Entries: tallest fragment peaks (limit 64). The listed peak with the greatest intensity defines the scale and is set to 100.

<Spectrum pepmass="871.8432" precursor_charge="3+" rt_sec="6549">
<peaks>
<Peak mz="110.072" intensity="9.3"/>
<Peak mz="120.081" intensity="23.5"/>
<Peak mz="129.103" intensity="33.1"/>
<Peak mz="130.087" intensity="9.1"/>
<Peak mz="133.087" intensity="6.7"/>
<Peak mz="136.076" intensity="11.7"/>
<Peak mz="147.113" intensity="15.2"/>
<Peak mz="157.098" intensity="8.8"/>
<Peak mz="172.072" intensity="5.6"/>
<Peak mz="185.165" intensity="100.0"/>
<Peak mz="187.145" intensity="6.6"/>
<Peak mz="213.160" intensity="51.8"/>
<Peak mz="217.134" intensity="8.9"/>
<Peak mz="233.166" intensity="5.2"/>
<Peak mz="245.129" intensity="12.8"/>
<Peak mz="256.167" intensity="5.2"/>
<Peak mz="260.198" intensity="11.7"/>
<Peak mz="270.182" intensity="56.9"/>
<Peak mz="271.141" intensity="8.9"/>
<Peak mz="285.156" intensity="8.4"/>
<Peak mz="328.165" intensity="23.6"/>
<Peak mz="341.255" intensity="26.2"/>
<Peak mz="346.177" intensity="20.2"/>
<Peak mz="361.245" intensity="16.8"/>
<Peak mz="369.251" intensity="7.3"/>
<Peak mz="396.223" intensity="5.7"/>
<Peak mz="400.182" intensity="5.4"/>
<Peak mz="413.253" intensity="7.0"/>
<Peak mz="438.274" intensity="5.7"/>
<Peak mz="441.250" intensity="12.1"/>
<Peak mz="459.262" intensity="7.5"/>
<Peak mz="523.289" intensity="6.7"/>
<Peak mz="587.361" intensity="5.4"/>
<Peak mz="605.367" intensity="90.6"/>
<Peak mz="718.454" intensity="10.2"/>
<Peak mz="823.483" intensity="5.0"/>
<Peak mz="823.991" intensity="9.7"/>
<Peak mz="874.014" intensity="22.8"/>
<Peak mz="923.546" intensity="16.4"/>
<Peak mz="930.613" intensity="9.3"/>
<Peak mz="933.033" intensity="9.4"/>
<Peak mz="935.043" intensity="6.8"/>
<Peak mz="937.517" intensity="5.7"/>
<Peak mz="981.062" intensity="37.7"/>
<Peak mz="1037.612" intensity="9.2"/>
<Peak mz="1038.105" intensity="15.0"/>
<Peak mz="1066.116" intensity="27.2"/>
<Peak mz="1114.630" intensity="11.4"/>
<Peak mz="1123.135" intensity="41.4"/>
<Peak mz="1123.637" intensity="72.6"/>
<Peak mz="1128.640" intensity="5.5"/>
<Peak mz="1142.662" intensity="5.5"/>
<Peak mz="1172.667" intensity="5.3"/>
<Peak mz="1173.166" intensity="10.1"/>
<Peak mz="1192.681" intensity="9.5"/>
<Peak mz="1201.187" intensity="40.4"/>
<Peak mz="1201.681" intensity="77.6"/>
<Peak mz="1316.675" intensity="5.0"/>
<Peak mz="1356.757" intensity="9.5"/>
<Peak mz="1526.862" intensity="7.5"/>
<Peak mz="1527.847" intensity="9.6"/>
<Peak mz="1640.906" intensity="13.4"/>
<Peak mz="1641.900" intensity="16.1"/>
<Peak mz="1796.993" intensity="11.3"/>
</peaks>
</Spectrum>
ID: LVGVNGLDVTSLRPFDLVIPFTIK, secure, 99%
Mass error: +5.2 ppm; Protein: Filamin-A (FLNA, P21333); Protein positions: 1777-1800; Measured neutral mass: 2612.508 Da; Stretches of unproven order: L1-V2, S11-D16, P20-F21
Peak annotations: 120.081 -> imm(F); 129.103 -> y1-H2O; 130.087 -> y1-NH3; 147.113 -> y1; 157.098 -> internal VG; 172.072 -> internal NG; 185.165 -> a2; 213.160 -> b2; 217.134 -> internal PF-CO; 245.129 -> internal PF; 256.167 -> internal VGV; 260.198 -> y2; 270.182 -> b3; 271.141 -> internal GVN; 285.156 -> internal NGL; 328.165 -> internal GVNG; 341.255 -> a4; 346.177 -> internal PFT; 361.245 -> y3; 369.251 -> b4; 400.182 -> internal NGLD; 459.262 -> internal IPFT; 523.289 -> b6-NH3; 587.361 -> y5-H2O; 605.367 -> y5; 718.454 -> y6; 823.483 -> y14 2+; 823.991 -> y14 2+ 13C; 874.014 -> y15 2+; 923.546 -> y16 2+; 930.613 -> y8; 981.062 -> y17 2+; 1037.612 -> y18 2+; 1038.105 -> y18 2+ 13C; 1066.116 -> y19 2+; 1114.630 -> y20-NH3 2+; 1123.135 -> y20 2+; 1123.637 -> y20 2+ 13C; 1172.667 -> y21 2+; 1173.166 -> y21 2+ 13C; 1201.187 -> y22 2+; 1201.681 -> y22 2+ 13C; 1796.993 -> b17

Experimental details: The material is from Homo sapiens. Recorded for this sample: material: cultured cells; method: SILAC triplex (light, medium, heavy), Q Exactive HCD DDA; mixed cell types: embryonic stem cells, embryonic stem cell-derived MSC, bone marrow-derived MSC; extract: nuclear protein fraction; fraction: 4. Dissociation method: HCD.